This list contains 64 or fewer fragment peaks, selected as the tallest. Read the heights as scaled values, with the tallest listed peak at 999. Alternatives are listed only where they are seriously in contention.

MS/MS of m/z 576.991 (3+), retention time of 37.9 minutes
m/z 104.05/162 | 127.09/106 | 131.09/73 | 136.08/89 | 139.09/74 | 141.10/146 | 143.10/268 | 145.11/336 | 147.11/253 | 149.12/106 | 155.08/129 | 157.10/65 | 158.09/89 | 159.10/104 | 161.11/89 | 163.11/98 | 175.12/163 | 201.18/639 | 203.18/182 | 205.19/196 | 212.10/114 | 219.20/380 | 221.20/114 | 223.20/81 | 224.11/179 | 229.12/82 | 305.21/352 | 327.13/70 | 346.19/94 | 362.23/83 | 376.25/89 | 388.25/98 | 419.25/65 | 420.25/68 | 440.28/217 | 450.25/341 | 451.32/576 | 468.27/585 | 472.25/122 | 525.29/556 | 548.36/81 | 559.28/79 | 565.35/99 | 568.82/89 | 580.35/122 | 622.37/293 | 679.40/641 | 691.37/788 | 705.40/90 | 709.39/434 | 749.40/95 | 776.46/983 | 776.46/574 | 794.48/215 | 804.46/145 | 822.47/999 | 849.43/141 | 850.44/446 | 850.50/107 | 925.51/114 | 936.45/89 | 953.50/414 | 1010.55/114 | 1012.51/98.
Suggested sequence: (+304.21)-YGPSLMPGGNK(+304.21) (prob. 99%)
Formula: C63[13C]14H125N19[15N]2O21S | Calculated monoisotopic mass: 1727.9490 Da | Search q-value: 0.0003 | Protein match: 6-phosphogluconate dehydrogenase, decarboxylating (PGD, P52209) | Residues: 137-147 | Organism: Homo sapiens
Annotated peaks: 451.32 (y1) | 565.35 (y2) | 622.37 (y3) | 679.40 (y4) | 776.46 (y5) | 468.27 (b1) | 525.29 (b2) | 709.39 (b4) | 822.47 (b5) | 953.50 (b6) | 691.37 (b4-H2O) | 804.46 (b5-H2O) | 440.28 (a1) | 925.51 (a6) | 155.08 (GP internal) | 104.05 (immonium M) | 136.08 (immonium Y) | 305.21 (whole tag)

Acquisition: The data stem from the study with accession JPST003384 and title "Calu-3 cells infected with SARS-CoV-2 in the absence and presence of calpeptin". The specimen is from Homo sapiens. Conditions of this sample: strain: Calu-3; material: cells. The enzyme used for digestion was trypsin. Spectrometer: TripleTOF 5600.